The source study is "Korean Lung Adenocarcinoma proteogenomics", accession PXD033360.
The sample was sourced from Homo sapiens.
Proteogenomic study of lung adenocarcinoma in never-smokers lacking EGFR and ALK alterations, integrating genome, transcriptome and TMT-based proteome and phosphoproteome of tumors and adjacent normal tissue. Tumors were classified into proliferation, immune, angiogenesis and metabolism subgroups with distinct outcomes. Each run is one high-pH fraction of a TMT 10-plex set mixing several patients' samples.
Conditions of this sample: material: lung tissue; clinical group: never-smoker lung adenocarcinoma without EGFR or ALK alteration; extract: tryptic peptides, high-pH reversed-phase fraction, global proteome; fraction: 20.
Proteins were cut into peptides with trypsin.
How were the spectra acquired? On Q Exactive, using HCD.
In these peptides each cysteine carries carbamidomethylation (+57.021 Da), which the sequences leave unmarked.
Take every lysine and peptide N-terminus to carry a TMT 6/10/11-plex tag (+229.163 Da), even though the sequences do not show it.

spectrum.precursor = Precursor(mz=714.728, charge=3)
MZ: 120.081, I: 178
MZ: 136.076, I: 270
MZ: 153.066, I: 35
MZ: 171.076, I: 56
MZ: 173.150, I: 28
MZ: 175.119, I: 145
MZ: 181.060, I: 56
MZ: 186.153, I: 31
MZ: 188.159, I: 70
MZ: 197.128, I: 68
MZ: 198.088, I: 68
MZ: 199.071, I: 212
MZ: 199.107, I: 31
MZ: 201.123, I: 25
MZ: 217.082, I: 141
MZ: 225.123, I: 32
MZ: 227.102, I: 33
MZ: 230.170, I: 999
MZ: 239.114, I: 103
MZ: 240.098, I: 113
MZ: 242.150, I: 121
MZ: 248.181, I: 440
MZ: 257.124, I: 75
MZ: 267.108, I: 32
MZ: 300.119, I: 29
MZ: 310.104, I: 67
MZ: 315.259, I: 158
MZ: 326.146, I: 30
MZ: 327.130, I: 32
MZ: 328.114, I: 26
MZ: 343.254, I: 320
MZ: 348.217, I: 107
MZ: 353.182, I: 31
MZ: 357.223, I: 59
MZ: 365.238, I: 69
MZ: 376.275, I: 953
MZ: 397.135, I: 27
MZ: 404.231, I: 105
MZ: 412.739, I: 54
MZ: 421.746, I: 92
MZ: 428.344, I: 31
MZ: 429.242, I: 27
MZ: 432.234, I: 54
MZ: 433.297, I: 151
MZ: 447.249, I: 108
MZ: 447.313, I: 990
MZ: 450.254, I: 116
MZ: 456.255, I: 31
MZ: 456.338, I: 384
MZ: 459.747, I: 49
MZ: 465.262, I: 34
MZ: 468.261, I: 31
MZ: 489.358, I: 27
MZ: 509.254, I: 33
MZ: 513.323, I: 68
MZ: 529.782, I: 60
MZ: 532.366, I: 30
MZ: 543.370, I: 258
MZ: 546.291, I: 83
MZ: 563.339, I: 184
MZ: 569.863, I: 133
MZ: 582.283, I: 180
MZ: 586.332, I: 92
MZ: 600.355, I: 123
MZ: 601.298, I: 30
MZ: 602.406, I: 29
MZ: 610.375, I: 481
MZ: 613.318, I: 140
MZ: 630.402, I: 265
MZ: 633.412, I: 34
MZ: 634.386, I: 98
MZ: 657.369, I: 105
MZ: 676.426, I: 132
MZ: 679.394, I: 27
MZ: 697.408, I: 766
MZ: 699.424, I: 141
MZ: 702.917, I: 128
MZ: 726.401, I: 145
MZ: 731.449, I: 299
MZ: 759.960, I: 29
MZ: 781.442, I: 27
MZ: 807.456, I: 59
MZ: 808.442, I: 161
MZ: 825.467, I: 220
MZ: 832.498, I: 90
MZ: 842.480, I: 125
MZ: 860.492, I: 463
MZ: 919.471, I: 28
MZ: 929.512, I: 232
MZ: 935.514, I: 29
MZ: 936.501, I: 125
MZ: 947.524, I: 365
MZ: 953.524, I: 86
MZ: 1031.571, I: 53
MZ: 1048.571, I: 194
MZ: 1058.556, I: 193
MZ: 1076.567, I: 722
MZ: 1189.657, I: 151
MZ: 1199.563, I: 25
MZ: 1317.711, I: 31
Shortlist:
1) LISSTESELQQSYAK [confident, 99%]
Modified residues: only the fixed ones | Chemical formula: C88[13C]8H158N20[15N]2O32 | Intensity explained: 68% | Bond coverage: 14 of 14 | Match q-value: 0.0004 | Precursor neutral mass: 2141.162 Da
Marked peaks:
* 376.275 = y1
* 447.313 = y2
* 610.375 = y3
* 697.408 = y4
* 825.467 = y5
* 953.524 = y6
* 343.254 = b1
* 456.338 = b2
* 543.370 = b3
* 630.402 = b4
* 731.449 = b5
* 860.492 = b6
* 947.524 = b7
* 1076.567 = b8
* 1189.657 = b9
* 1317.711 = b10
* 679.394 = y4-H2O
* 807.456 = y5-H2O
* 808.442 = y5-NH3
* 404.231 = y5-H2O++
* 935.514 = y6-H2O
* 936.501 = y6-NH3
* 468.261 = y6-H2O++
* 842.480 = b6-H2O
* 929.512 = b7-H2O
* 1058.556 = b8-H2O
* 315.259 = a1
* 428.344 = a2
* 602.406 = a4
* 832.498 = a6
* 1048.571 = a8
* 199.071 = int(ES-H2O)
* 201.123 = int(IS)
* 217.082 = int(ES)
* 242.150 = int(LQ)
* 257.124 = int(QQ)
* 136.076 = immonium Y
* 230.170 = intact tag